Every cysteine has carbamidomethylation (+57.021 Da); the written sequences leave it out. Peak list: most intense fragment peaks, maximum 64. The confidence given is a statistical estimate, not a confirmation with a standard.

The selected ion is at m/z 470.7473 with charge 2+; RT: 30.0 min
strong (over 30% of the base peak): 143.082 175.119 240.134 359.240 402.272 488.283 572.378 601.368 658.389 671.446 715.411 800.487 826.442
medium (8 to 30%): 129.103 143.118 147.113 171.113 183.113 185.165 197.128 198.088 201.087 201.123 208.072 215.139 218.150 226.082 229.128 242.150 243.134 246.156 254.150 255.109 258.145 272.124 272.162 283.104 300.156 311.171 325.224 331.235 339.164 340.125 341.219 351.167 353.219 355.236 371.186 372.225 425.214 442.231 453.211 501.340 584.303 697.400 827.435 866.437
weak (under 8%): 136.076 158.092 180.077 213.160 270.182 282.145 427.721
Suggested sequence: GGE[Dehydrated]GGLELAR
ID confidence: 85%
Next best: none
Mods: dehydration on E3
Chemical formula: C39H65N13O14
Error: +2.8 ppm
Explained intensity: 53%
Cleavages seen: 9 of 9
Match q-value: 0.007
Measured neutral mass: 939.480 Da
Ion assignments: y4 at 488.28 | y8 at 826.44 | y3 at 359.24 | y1 at 175.12 | y6 at 658.39 | y7 at 715.41 | y5 at 601.37 | y2 at 246.16 | b3-H2O at 208.07 | a6 at 425.21 | int GLE at 300.16 | b3 at 226.08 | b4 at 283.10 | y7-H2O at 697.40 | int GL at 171.11 | int LE-CO at 215.14 | int GL-CO at 143.12 | y9 2+ at 442.23 | y9-NH3 at 866.44 | int LE at 243.13 | b6 at 453.21 | y2-NH3 at 229.13 | int E[Dehydrated]GGL at 339.16 | a4 at 255.11 | a3 at 198.09 | b5 at 340.13 | y1-NH3 at 158.09 | int GLE-H2O at 282.15

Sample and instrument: Taxon: Moorella thermoacetica ATCC 39073. Sample details: strain: ATCC 39073. The digestion used trypsin. MS instrument: Orbitrap Fusion Lumos | fragmentation: HCD.